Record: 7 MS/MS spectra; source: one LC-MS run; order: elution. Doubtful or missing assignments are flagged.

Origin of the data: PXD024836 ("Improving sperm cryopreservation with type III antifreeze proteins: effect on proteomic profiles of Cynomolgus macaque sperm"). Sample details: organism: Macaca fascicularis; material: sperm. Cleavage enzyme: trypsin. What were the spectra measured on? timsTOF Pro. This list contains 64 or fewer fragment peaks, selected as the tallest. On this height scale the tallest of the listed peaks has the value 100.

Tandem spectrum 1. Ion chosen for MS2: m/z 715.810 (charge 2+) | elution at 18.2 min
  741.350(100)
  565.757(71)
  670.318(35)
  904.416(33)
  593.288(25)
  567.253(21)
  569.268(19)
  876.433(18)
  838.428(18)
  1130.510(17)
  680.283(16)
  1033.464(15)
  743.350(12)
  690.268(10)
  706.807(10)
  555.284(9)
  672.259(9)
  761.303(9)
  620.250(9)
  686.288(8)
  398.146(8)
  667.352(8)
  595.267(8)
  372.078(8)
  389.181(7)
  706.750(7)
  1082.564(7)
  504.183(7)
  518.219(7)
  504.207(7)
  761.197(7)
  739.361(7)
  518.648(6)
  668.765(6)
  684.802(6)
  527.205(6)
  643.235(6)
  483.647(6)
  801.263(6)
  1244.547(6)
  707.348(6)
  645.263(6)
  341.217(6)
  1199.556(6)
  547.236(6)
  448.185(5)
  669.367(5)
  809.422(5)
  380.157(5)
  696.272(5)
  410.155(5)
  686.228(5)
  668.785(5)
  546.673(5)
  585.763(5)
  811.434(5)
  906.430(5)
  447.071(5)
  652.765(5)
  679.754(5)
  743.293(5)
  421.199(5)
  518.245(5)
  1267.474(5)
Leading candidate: ADGGPEYATYQMK
Conf.: firm
Lower-ranked matches: none
Bond coverage: 7 of 12; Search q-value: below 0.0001; Residues the ladder does not order: A1-D2, Y10-K13
What each peak is:
mz,ion
569.268,y4
670.318,y5
741.350,y6
904.416,y7
1033.464,y8
1130.510,y9
565.757,y9^2+
1244.547,y11
527.205,b6
690.268,b7
761.303,b8
389.181,y3-NH3
380.157,b5-H2O
672.259,b7-H2O
743.293,b8-H2O
1267.474,b12-NH3
706.807,precursor-H2O^2+

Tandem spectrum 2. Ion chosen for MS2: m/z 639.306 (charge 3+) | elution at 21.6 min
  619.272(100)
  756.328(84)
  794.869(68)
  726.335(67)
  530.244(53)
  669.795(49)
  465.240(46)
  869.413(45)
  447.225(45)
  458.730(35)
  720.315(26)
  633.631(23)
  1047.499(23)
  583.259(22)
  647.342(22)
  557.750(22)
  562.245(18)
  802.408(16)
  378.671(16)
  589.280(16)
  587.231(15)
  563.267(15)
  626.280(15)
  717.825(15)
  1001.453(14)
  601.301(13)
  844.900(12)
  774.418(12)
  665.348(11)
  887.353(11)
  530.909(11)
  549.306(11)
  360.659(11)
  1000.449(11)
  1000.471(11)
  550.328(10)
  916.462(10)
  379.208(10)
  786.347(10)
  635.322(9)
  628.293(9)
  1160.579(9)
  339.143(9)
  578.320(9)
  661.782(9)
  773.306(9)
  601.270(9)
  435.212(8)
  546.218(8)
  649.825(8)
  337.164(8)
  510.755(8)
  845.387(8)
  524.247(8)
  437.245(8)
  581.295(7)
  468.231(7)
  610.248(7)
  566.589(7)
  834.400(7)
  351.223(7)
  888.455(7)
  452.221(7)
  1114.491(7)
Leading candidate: DLVHLSHNMLHGDGTNR
Conf.: firm
Lower-ranked matches: none
Bond coverage: 12 of 16; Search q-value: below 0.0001; Residues the ladder does not order: D1-L2, G14-R17
What each peak is:
mz,ion
447.225,y4
562.245,y5
619.272,y6
756.328,y7
378.671,y7^2+
869.413,y8
435.212,y8^2+
1000.449,y9
1114.491,y10
557.750,y10^2+
626.280,y11^2+
669.795,y12^2+
726.335,y13^2+
794.869,y14^2+
530.244,y14^3+
563.267,y15^3+
465.240,b4
578.320,b5
665.348,b6
802.408,b7
916.462,b8
458.730,b8^2+
1047.499,b9
524.247,b9^2+
1160.579,b10
601.270,y6-H2O
717.825,y13-NH3^2+
786.347,y14-NH3^2+
647.342,b6-H2O
437.245,a4
550.328,a5
774.418,a7
888.455,a8
633.631,precursor-NH3^3+
452.221,internal LSHN
Probably co-isolated: AHQLVMEGYNWC(cam)HDR [z=3] - b5 549.306, y4 587.231, y5 773.306, y6 887.353

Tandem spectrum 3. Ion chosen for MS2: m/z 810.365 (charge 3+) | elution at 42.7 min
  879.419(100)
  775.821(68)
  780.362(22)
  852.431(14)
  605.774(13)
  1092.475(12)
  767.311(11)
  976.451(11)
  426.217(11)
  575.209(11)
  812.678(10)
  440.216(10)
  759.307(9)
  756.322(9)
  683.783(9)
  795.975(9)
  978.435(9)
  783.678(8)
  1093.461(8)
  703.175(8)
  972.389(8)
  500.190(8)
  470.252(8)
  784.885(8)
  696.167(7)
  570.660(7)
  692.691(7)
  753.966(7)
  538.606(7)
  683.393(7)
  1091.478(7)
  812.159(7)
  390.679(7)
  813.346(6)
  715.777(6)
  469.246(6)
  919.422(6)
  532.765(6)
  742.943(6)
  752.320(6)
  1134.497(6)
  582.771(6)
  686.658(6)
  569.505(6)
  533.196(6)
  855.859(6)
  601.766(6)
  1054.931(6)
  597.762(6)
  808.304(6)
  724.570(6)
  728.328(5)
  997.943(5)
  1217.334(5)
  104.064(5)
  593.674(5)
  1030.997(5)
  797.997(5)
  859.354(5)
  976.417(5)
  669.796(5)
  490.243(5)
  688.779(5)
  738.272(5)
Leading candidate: ATNHLDQVPSM(ox)QDGSESFFFR
Conf.: good
Lower-ranked matches: none
Bond coverage: 8 of 20; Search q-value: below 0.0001; Residues the ladder does not order: A1-Q7, P9-S10, S15-F18, F19-R21
What each peak is:
mz,ion
469.246,y3
919.422,y7
976.451,y8
1091.478,y9
683.783,y11^2+
775.821,y13^2+
780.362,b7
390.679,b7^2+
879.419,b8
440.216,b8^2+
605.774,b11^2+
669.796,b12^2+
601.766,y10-NH3^2+
767.311,y13-NH3^2+
972.389,b18-NH3^2+
575.209,internal PSM(ox)QD

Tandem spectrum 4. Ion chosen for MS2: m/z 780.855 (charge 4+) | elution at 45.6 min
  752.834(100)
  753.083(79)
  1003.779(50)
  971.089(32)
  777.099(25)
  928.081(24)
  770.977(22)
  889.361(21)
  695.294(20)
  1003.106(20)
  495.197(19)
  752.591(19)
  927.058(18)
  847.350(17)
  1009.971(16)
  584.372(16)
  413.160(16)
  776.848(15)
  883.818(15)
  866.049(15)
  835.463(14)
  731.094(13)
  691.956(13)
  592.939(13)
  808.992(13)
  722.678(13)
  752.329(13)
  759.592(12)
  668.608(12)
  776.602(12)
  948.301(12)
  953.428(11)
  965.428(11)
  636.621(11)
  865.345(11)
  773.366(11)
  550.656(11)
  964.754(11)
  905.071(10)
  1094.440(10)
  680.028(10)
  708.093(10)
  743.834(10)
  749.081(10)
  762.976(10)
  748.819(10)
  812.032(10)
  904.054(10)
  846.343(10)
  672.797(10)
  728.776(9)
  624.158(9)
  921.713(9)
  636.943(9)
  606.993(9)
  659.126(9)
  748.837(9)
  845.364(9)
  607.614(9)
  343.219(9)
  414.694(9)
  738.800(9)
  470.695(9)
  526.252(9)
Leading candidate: LPEADYHEFLEC(cam)AHEAC(cam)NVHNLQPVK
Conf.: good
Lower-ranked matches: none
Bond coverage: 11 of 25; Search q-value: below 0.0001; Residues the ladder does not order: P2-A4, Y6-E8, H14-V19, H20-N21, L22-K26
What each peak is:
mz,ion
584.372,y5
835.463,y7
773.366,y13^2+
592.939,y15^3+
953.428,y16^2+
1009.971,y17^2+
722.678,y18^3+
904.054,y22^3+
1003.106,y25^3+
526.252,b5
672.797,b11^2+
752.834,b12^2+
846.343,b21^3+
776.602,precursor-NH3^4+
413.160,internal PEAD
776.848,precursor-NH3^4+ iso1
777.099,precursor-NH3^4+ iso2

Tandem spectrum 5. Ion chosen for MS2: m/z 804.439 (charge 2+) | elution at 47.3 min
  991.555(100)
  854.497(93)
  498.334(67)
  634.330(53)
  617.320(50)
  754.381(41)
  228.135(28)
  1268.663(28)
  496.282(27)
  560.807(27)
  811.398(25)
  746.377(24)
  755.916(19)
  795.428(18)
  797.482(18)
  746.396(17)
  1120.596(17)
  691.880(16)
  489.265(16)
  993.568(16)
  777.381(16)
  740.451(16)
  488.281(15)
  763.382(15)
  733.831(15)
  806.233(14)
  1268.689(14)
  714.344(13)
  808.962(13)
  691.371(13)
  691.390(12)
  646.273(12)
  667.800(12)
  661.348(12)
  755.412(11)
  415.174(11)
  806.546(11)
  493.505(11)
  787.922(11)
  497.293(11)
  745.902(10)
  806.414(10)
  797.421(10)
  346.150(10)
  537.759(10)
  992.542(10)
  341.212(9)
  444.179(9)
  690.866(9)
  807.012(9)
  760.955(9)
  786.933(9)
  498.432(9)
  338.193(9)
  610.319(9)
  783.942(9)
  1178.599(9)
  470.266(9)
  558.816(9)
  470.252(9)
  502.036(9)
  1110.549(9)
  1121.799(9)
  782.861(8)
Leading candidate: VQIFEHGGLEPLIR
Conf.: firm
Lower-ranked matches: none
Bond coverage: 8 of 13; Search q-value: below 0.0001; Residues the ladder does not order: V1-Q2, L9-E10, P11-R14
What each peak is:
mz,ion
498.334,y4
740.451,y6
797.482,y7
854.497,y8
991.555,y9
496.282,y9^2+
1120.596,y10
560.807,y10^2+
634.330,y11^2+
690.866,y12^2+
228.135,b2
341.212,b3
488.281,b4
617.320,b5
754.381,b6
811.398,b7
1110.549,b10
745.902,y13-H2O^2+
746.396,y13-NH3^2+
470.266,b4-H2O
795.428,precursor-H2O^2+
691.371,y12^2+ iso1

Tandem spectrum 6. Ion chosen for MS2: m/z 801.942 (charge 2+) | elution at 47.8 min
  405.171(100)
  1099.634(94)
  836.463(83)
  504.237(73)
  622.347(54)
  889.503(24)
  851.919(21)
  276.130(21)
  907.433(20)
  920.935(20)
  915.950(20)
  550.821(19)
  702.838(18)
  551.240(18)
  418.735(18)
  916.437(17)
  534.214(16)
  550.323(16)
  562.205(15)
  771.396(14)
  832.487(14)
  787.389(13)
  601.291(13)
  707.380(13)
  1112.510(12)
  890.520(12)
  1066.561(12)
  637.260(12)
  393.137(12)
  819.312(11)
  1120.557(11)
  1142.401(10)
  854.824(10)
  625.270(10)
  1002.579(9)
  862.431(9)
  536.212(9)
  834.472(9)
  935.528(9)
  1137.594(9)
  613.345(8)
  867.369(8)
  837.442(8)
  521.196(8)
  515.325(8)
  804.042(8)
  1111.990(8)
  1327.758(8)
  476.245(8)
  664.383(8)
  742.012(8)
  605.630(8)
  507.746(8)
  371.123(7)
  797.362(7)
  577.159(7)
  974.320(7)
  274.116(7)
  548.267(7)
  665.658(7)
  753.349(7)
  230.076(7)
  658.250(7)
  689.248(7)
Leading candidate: FQEVPLGPLPPPSPK
Conf.: firm
Lower-ranked matches: none
Bond coverage: 7 of 14; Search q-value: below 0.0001; Residues the ladder does not order: F1-Q2, P8-L9, P10-K15
What each peak is:
mz,ion
622.347,y6
832.487,y8
889.503,y9
1002.579,y10
1099.634,y11
550.323,y11^2+
1327.758,y13
664.383,y13^2+
276.130,b2
405.171,b3
504.237,b4
601.291,b5
771.396,b7
476.245,a4
550.821,y11^2+ iso1

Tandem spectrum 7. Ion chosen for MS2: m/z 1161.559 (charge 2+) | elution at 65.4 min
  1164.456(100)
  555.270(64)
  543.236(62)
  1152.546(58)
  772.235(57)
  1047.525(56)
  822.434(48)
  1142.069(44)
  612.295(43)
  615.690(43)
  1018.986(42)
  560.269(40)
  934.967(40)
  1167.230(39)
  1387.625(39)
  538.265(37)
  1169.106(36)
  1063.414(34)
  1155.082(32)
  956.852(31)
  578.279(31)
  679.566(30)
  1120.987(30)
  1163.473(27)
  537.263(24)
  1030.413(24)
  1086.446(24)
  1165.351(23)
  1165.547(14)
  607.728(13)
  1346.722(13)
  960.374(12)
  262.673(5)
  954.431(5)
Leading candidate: TEGPAVGPLISTLQSEGYMSER
Conf.: tentative
Lower-ranked matches: none
What each peak is:
mz,ion
1086.446,y9
1387.625,y12
555.270,b6
612.295,b7
822.434,b9
537.263,b6-H2O
1346.722,b14-H2O
1152.546,precursor-H2O^2+